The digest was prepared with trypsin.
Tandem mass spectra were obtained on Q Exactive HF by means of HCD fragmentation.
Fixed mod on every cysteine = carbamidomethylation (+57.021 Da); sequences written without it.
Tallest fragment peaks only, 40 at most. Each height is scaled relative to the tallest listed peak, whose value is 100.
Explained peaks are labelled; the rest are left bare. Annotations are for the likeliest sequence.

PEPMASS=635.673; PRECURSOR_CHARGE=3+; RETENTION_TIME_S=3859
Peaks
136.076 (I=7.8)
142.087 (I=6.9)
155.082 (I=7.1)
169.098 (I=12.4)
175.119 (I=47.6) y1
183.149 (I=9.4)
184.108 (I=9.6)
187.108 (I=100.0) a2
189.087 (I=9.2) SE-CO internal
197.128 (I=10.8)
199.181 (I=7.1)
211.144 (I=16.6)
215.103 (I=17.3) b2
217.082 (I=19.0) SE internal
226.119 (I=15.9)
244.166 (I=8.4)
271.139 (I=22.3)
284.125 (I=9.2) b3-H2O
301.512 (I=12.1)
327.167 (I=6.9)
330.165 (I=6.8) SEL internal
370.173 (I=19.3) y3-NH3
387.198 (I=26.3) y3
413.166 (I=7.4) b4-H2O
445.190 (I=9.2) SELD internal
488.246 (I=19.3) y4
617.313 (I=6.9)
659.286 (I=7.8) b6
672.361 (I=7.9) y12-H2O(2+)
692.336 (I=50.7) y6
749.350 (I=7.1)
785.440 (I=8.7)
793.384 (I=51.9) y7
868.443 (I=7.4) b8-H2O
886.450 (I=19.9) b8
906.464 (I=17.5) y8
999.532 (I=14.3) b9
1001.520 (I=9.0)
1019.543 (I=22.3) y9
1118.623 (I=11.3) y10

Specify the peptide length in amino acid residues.
Residues: 17.

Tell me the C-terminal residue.
Arginine (R)

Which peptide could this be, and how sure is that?
DVSELDKVLLTGFTPDR, 0.99

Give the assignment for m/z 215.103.
That peak, m/z 215.103, is b2: the first 2 residues (DV), charge 1+.